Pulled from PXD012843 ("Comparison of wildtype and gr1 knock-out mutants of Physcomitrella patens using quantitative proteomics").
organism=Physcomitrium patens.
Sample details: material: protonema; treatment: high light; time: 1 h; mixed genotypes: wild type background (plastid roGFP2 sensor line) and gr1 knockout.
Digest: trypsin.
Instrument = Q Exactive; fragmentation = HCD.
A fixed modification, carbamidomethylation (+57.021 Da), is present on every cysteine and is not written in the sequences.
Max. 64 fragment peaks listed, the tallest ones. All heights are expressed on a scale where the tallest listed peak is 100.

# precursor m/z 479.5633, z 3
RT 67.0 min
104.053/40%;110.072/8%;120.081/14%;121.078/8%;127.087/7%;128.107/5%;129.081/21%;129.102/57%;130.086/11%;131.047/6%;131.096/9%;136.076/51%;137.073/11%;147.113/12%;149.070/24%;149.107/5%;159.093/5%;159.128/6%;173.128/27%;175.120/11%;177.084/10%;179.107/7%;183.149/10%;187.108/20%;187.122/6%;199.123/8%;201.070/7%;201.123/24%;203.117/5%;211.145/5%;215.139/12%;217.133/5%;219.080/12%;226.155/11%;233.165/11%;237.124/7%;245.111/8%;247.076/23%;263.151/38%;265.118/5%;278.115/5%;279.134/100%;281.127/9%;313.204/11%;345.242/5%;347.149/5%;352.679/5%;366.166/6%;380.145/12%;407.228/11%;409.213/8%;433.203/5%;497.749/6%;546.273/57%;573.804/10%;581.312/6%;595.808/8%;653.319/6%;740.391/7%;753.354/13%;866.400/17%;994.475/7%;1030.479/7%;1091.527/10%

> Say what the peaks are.
y1 +K 147.11, y3 +PY 407.23, y7 866.40, y8 +K 994.48, y8(2+) 497.75, y9 +P 1091.53, y9(2+) 546.27, y10(2+) +V 595.81, y11(2+) +D 653.32, b2 +MD 247.08, y1-H2O 129.10, y1-NH3 130.09, a2 219.08, imm M 104.05, imm Y 136.08

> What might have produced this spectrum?
MDVPKDENTPYK
Match confidence: high, 99%

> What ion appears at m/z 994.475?
m/z 994.475 represents y8, namely the last 8 residues (KDENTPYK), charge 1+.

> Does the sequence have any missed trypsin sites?
Total missed: 1 (after K5).

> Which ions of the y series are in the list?
y1, y3, y7, y8, y9, y10 and y11.

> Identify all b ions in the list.
b2.